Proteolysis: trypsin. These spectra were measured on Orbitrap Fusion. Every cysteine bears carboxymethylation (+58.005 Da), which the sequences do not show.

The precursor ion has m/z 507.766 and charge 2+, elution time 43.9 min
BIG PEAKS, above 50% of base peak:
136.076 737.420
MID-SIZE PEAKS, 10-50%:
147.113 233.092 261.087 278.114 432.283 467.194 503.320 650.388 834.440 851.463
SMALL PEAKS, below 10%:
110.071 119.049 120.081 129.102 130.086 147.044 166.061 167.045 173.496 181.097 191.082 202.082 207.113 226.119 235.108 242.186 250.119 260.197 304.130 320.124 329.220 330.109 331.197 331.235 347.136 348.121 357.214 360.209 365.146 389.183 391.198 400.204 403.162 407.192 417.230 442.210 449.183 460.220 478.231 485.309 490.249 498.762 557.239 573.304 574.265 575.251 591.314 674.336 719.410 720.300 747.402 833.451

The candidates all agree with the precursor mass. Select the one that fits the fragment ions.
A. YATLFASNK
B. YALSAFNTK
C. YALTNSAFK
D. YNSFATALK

Option D: YNSFATALK.

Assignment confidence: firm
Identified fragments: 147.113 y1, 260.197 y2, 331.235 y3, 432.283 y4, 503.320 y5, 650.388 y6, 737.420 y7, 851.463 y8, 278.114 b2, 365.146 b3, 129.102 y1-H2O, 130.086 y1-NH3, 242.186 y2-H2O, 485.309 y5-H2O, 719.410 y7-H2O, 360.209 y7-H2O++, 833.451 y8-H2O, 834.440 y8-NH3, 417.230 y8-H2O++, 261.087 b2-NH3, 347.136 b3-H2O, 348.121 b3-NH3, 250.119 a2, 498.762 prec-H2O++, 202.082 int NS, 207.113 int SF-CO, 235.108 int SF, 357.214 int ATAL, 391.198 int FATA, 407.192 int SFAT, 120.081 imm(F), 136.076 imm(Y)